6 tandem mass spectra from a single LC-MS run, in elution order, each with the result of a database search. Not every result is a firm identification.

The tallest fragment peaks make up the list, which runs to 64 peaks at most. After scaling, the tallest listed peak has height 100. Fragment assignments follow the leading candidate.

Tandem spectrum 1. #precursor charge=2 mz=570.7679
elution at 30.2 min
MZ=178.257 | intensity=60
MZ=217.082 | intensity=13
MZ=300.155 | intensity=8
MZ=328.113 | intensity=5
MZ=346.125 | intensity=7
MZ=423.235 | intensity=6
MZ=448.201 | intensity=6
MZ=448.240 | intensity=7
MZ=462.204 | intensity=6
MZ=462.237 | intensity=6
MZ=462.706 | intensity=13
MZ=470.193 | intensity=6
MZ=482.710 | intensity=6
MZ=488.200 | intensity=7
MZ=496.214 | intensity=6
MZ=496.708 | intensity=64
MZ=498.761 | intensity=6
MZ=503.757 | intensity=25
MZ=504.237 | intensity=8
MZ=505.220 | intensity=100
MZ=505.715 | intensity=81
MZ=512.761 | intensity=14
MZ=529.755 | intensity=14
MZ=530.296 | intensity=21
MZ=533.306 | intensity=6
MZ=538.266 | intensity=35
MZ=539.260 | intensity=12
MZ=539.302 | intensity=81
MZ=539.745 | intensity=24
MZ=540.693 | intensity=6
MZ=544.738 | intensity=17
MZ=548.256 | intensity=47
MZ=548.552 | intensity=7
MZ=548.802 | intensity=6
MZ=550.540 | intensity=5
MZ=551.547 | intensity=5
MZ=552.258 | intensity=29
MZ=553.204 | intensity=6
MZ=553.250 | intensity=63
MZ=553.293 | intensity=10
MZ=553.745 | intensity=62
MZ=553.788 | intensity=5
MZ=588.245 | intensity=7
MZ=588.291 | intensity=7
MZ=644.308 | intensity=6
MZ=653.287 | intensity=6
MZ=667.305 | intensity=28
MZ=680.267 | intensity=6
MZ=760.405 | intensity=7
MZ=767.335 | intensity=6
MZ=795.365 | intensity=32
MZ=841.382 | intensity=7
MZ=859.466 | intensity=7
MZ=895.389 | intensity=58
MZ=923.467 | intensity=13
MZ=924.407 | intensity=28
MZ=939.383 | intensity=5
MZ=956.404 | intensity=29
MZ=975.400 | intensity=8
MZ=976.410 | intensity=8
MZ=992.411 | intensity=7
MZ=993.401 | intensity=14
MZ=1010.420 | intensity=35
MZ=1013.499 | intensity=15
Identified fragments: 841.38 -> y7; 956.40 -> y8 +D; 300.16 -> b3 +ALD; 653.29 -> b6 +ESH; 767.34 -> b7 +N; 895.39 -> b8 +Q; 448.20 -> b8²⁺; 505.22 -> b9²⁺ +N; 939.38 -> y8-NH3; 470.19 -> y8-NH3²⁺; 992.41 -> b9-NH3; 496.21 -> b9-H2O²⁺; 496.71 -> b9-NH3²⁺
ID: ALDESHNQNL
Confidence in the match: 0.99
Calculated monoisotopic mass: 1139.5207 Da
Explained intensity: 24%
Protein: Serine/threonine-protein kinase 10 (STK10, O94804)
Protein positions: 901-910
Organism: Homo sapiens
Precursor neutral mass: 1139.521 Da
Likely co-fragmented peptide: SEEGAEDRTF [z=2] - 217.08 -> b2; 346.13 -> b3; 423.24 -> y3; 667.31 -> y5; 795.37 -> y7; 924.41 -> y8; 975.40 -> b9

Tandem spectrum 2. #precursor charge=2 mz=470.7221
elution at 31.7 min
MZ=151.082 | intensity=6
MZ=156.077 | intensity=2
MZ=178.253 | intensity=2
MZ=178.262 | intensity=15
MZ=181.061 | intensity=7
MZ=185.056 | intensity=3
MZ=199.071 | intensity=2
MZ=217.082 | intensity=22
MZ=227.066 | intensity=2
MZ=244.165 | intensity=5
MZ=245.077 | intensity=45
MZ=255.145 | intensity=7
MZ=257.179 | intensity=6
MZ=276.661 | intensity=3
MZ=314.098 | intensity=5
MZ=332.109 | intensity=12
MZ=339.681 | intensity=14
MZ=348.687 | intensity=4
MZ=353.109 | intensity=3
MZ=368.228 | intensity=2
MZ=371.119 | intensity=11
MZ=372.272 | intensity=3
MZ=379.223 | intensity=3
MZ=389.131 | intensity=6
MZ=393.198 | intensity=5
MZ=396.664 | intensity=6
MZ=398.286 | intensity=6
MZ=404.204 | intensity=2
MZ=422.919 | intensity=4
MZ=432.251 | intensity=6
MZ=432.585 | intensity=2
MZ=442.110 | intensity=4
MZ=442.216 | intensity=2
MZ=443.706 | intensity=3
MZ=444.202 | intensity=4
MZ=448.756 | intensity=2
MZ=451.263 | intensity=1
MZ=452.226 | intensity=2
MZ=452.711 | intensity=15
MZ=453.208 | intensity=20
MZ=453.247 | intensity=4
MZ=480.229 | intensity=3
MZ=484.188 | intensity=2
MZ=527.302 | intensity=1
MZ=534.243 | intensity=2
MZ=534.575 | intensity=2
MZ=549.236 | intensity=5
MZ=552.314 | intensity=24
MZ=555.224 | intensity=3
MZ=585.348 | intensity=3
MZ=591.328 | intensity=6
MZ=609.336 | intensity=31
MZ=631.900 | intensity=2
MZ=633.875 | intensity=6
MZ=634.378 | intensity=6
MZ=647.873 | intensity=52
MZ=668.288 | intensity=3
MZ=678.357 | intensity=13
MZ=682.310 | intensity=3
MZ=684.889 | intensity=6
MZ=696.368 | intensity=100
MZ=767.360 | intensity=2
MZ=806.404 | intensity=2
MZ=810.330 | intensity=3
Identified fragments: 156.08 -> y1 +H; 255.15 -> y2 +V; 368.23 -> y3 +I; 552.31 -> y5 +PS; 276.66 -> y5²⁺; 609.34 -> y6 +G; 696.37 -> y7 +S; 348.69 -> y7²⁺; 245.08 -> b2 +DE; 332.11 -> b3 +S; 389.13 -> b4 +G; 591.33 -> y6-H2O; 678.36 -> y7-H2O; 339.68 -> y7-H2O²⁺; 404.20 -> y8-H2O²⁺; 227.07 -> b2-H2O; 314.10 -> b3-H2O; 371.12 -> b4-H2O; 668.29 -> b7-H2O; 767.36 -> b8-H2O; 217.08 -> a2
ID: DESGPSIVH
Confidence in the match: 0.99
Calculated monoisotopic mass: 939.4298 Da
Explained intensity: 57%
Precursor neutral mass: 939.430 Da

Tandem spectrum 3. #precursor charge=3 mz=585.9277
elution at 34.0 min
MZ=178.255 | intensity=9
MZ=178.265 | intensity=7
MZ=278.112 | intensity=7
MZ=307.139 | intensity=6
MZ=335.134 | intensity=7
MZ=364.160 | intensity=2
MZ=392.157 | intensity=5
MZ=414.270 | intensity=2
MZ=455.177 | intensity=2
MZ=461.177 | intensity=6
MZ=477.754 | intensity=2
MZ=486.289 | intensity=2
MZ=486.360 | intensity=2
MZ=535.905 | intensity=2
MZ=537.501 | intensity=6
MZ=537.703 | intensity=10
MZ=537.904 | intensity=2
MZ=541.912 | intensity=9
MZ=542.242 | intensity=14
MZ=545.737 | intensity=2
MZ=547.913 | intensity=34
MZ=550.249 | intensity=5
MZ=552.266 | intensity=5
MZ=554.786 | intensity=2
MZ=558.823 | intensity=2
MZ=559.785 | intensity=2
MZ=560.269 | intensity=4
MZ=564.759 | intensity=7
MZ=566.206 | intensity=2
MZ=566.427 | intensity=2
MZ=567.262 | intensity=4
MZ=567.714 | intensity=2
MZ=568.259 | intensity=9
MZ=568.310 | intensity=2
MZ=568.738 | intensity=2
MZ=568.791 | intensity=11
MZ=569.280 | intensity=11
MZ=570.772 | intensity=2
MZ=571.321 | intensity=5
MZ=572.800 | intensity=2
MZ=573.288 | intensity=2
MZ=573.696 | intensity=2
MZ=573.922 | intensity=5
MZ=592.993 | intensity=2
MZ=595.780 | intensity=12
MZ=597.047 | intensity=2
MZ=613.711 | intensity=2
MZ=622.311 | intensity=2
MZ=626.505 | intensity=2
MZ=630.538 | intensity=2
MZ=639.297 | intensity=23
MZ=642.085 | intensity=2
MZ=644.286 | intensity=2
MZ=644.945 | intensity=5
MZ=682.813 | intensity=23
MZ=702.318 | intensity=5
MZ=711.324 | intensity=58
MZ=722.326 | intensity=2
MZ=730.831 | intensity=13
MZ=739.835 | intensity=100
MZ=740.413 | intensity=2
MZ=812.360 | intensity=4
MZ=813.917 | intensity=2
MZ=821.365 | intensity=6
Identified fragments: 552.27 -> y10²⁺; 595.78 -> y11²⁺ +S; 639.30 -> y12²⁺ +S; 682.81 -> y13²⁺ +S; 711.32 -> y14²⁺ +G; 739.84 -> y15²⁺ +G; 821.37 -> y16²⁺ +Y; 547.91 -> y16³⁺; 278.11 -> b3 +GGY; 335.13 -> b4 +G; 392.16 -> b5 +G; 702.32 -> y14-H2O²⁺; 730.83 -> y15-H2O²⁺; 812.36 -> y16-H2O²⁺; 461.18 -> b6-H2O; 307.14 -> a4; 364.16 -> a5
ID: GGYGGSSSSSSYGSGRRF
Confidence in the match: 0.90
Calculated monoisotopic mass: 1754.7608 Da
Explained intensity: 64%
Precursor neutral mass: 1754.761 Da

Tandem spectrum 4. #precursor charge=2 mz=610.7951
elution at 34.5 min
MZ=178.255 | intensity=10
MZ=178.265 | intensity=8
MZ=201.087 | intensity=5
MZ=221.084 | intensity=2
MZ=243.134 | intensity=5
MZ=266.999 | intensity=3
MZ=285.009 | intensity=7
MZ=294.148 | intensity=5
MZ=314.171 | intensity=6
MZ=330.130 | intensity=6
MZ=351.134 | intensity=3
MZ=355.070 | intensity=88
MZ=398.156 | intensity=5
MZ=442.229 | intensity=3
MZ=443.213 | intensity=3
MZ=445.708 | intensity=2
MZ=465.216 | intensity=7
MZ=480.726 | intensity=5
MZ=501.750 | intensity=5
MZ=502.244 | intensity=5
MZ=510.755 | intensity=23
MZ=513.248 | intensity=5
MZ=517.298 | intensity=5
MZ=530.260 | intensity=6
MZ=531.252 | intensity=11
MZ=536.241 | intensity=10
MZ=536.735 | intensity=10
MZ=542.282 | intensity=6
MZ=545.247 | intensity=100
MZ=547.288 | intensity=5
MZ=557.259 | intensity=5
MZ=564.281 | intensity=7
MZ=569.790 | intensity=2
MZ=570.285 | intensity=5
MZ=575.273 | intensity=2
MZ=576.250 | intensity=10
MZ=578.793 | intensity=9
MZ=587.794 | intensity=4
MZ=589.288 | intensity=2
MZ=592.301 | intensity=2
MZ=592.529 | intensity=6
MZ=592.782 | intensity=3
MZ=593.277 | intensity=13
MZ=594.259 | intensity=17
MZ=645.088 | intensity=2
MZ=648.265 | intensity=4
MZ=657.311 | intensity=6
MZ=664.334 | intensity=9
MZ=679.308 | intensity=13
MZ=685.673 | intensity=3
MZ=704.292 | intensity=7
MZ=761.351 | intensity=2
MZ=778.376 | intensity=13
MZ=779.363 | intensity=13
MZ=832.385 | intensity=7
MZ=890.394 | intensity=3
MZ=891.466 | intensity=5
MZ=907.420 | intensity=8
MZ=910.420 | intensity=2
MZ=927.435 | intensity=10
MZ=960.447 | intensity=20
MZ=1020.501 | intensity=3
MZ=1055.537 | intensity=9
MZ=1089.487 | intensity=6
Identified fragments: 294.15 -> y2 +KM[Oxidation]; 564.28 -> y5 +GNV; 679.31 -> y6 +D; 778.38 -> y7 +V; 891.47 -> y8 +I; 1020.50 -> y9 +E; 510.76 -> y9²⁺; 575.27 -> y10²⁺ +E; 201.09 -> b2 +AE; 330.13 -> b3 +E; 443.21 -> b4 +I; 542.28 -> b5 +V; 657.31 -> b6 +D; 927.44 -> b9 +GNV; 1055.54 -> b10 +K; 761.35 -> y7-NH3; 501.75 -> y9-H2O²⁺; 502.24 -> y9-NH3²⁺; 910.42 -> b9-NH3; 578.79 -> prec-CH4SO²⁺
ID: AEEIVDGNVKM[Oxidation]
Confidence in the match: 0.99
Calculated monoisotopic mass: 1219.5755 Da
Explained intensity: 23%
Precursor neutral mass: 1219.576 Da
Likely co-fragmented peptide: AEIQDM[Oxidation]KQEL [z=2] - 314.17 -> b3; 442.23 -> b4; 517.30 -> y4; 557.26 -> b5; 664.33 -> y5; 704.29 -> b6; 779.36 -> y6; 832.39 -> b7; 907.42 -> y7; 960.45 -> b8; 1089.49 -> b9

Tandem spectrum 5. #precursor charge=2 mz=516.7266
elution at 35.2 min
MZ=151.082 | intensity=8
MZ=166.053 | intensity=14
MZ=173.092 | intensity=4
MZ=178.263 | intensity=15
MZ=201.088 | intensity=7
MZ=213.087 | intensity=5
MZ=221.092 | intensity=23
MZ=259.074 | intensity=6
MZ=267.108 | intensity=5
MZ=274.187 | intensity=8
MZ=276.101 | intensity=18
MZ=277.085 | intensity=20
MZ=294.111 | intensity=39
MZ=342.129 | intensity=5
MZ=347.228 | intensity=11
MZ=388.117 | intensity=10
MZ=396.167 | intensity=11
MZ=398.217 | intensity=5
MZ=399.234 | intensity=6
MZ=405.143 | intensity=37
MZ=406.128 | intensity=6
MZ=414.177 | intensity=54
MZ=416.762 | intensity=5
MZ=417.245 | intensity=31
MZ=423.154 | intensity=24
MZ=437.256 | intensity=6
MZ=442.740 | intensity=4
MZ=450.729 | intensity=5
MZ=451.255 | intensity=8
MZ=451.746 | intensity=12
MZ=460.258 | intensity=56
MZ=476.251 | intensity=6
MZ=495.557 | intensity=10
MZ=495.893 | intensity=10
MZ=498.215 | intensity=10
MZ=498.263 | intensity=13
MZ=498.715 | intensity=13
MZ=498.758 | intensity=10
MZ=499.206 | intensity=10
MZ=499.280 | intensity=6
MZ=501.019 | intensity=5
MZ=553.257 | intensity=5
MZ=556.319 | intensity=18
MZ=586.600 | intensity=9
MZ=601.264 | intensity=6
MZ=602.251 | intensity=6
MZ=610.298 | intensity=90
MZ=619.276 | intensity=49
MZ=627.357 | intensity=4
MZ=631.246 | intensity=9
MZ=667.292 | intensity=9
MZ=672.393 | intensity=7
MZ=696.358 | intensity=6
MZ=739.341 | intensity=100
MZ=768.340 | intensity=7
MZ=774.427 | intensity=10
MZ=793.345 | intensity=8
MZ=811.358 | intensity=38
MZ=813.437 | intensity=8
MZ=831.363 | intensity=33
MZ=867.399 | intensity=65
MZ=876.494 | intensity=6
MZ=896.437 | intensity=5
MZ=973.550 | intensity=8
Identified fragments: 166.05 -> y1 +M[Oxidation]; 294.11 -> y2 +Q; 423.15 -> y3 +E; 619.28 -> y5 +PV; 267.11 -> b2 +HE; 414.18 -> b3 +F; 610.30 -> b5 +PV; 739.34 -> b6 +E; 867.40 -> b7 +Q; 276.10 -> y2-H2O; 277.09 -> y2-NH3; 405.14 -> y3-H2O; 406.13 -> y3-NH3; 601.26 -> y5-H2O; 602.25 -> y5-NH3; 396.17 -> b3-H2O
ID: HEFPVEQM[Oxidation]
Confidence in the match: 0.99
Calculated monoisotopic mass: 1031.4382 Da
Explained intensity: 51%
Protein: BLOC-3 complex member HPS4 (HPS4, Q9NQG7)
Protein positions: 259-266
Organism: Homo sapiens
Precursor neutral mass: 1031.439 Da

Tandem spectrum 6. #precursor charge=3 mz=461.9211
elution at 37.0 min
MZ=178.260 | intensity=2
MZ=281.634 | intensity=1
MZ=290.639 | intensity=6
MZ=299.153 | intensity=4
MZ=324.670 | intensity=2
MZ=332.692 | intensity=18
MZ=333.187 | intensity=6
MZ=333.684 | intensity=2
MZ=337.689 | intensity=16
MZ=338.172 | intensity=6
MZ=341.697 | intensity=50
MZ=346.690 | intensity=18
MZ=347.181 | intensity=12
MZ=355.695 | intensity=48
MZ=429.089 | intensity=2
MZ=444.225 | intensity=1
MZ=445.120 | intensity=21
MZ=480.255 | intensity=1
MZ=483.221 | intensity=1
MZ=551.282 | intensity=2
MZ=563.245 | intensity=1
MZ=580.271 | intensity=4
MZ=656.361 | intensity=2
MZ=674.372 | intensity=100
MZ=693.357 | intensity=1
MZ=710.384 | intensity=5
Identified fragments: 674.37 -> y6; 337.69 -> y6²⁺; 299.15 -> b5²⁺; 710.38 -> b6 +L; 355.70 -> b6²⁺; 656.36 -> y6-H2O; 483.22 -> b4-NH3; 580.27 -> b5-NH3; 290.64 -> b5-NH3²⁺; 693.36 -> b6-NH3; 346.69 -> b6-H2O²⁺; 347.18 -> b6-NH3²⁺
ID: QEKNPLPSKETI
Confidence in the match: 0.60
Precursor neutral mass: 1382.741 Da

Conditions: Sample origin: Homo sapiens. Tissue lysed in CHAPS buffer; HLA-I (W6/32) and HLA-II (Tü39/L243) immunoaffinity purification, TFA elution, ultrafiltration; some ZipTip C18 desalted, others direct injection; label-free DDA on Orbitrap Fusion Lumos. The sample: material: brain tumor tissue; clinical group: medulloblastoma; extract: HLA class I immunoprecipitation (W6/32). Prep note: protease digestion skipped. Spectra were acquired by CID fragmentation; the instrument was Orbitrap Fusion Lumos.